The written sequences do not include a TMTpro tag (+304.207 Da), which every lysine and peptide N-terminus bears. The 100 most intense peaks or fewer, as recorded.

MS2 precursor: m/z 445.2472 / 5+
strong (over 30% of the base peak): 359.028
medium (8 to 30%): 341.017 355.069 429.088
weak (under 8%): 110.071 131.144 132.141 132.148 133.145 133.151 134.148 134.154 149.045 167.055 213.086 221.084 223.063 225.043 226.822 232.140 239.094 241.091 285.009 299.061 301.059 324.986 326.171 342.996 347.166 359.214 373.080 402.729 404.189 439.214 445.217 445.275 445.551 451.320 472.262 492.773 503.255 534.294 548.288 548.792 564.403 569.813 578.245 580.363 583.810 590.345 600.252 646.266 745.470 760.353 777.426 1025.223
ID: DRIDYQALPEHEK
Reliability: toss-up, 60%
Measured neutral mass: 2221.200 Da
Identified fragments:
mz,ion
451.320,y1
580.363,y2
359.214,y3²⁺
472.262,y5²⁺
402.729,b4²⁺
548.288,b6²⁺
583.810,b7²⁺
110.071,H immonium
131.144,reporter
132.141,reporter
132.148,reporter
133.145,reporter
133.151,reporter
134.148,reporter
134.154,reporter
548.792,b6²⁺ 13C

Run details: Protease for the digest: trypsin. The spectra were recorded on Orbitrap Fusion Lumos.